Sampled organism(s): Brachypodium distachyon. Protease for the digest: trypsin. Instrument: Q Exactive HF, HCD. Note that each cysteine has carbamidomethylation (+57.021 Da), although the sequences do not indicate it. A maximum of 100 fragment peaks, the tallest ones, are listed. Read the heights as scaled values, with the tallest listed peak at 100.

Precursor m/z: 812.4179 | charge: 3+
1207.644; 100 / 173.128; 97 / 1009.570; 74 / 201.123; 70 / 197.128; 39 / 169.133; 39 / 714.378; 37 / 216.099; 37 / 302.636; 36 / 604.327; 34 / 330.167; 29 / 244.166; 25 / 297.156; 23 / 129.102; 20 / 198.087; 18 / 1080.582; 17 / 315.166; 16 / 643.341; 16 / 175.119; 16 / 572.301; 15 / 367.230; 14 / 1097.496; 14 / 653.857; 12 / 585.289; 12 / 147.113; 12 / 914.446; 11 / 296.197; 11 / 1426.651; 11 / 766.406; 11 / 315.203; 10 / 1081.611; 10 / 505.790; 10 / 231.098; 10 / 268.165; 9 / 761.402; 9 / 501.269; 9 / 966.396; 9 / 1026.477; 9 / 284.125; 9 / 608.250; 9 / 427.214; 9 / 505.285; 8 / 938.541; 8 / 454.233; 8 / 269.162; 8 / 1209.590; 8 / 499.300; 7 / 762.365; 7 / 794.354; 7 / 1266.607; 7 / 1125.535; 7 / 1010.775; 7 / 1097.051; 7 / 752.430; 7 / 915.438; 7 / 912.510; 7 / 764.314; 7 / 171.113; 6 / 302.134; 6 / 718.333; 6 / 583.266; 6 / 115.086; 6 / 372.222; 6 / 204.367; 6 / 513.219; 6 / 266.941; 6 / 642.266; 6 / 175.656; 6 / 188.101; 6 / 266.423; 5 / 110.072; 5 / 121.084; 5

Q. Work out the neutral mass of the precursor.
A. Subtract 1.00728 from the m/z and multiply the result by 3: 2434.232 Da.

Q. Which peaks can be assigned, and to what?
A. 147.113 = y1 +K | 244.166 = y2 +P | 372.222 = y3 +Q | 501.269 = y4 +E | 572.301 = y5 +A | 643.341 = y6 +A | 714.378 = y7 +A | 912.510 = y9 +VV | 1009.570 = y10 +P | 505.285 = y10²⁺ | 761.402 = y15²⁺ | 201.123 = b2 +TV | 330.167 = b3 +E | 427.214 = b4 +P | 914.446 = b8 | 1125.535 = b10 +PN | 1426.651 = b13 +TEA | 762.365 = b14²⁺ +P | 129.102 = y1-H2O | 173.128 = a2 | 268.165 = int APV | 284.125 = int TEA-H2O | 296.197 = int PVV | 302.134 = int TEA | 585.289 = int PTKEE | 505.790 = y10²⁺ iso1

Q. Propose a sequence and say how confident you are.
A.
1. TVEPTKEEPNTEAPVVAAAEQPK (very strong, 99%)

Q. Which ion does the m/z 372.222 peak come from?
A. m/z 372.222 is identified as y3, representing the last 3 residues (QPK), charge 1+.

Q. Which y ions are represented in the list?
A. y1, y2, y3, y4, y5, y6, y7, y9, y10 and y15.

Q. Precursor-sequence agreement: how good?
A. m/z calculated: 812.4149. Resulting error: +3.7 ppm.